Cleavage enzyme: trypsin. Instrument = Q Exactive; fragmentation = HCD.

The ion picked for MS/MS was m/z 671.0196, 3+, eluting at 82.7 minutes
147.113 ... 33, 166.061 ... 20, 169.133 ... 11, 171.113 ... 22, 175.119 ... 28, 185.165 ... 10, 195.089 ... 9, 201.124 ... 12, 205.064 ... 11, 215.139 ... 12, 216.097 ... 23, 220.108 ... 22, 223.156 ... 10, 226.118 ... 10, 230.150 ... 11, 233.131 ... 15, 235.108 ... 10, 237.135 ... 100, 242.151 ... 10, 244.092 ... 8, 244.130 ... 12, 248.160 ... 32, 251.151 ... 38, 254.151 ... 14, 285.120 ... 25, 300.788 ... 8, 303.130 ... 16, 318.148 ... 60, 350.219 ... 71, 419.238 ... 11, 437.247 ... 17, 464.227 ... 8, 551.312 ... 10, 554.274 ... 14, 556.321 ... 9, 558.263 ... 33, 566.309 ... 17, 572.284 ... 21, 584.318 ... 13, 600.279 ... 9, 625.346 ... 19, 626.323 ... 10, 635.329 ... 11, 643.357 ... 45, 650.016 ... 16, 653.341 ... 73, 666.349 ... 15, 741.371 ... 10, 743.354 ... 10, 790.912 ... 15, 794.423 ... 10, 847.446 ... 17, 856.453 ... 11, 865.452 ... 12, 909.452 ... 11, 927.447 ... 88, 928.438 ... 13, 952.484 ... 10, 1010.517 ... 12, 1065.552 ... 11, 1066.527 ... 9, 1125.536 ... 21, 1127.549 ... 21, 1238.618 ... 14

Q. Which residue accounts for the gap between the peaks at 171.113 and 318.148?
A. The gap equals 147.035 and corresponds to methionine (M) with oxidation, which has a residue mass of 147.035.

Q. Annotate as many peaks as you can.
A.
- 147.113: y1 +K
- 248.160: y2 +T
- 551.312: y5 +GFV
- 666.349: y6 +D
- 909.452: y8 +DK
- 1010.517: y9 +T
- 1125.536: y10 +D
- 1238.618: y11 +I
- 741.371: y13++ +DK
- 790.912: y14++ +V
- 847.446: y15++ +I
- 171.113: b2 +LG
- 318.148: b3 +M(ox)
- 230.150: y2-H2O
- 554.274: y10-H2O++
- 254.151: b3-CH4SO

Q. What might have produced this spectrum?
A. {"LGM(ox)IVDKIDTDKDGFVTK": "high, 99%"}

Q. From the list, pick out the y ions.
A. y1, y2, y5, y6, y8, y9, y10, y11, y13, y14 and y15.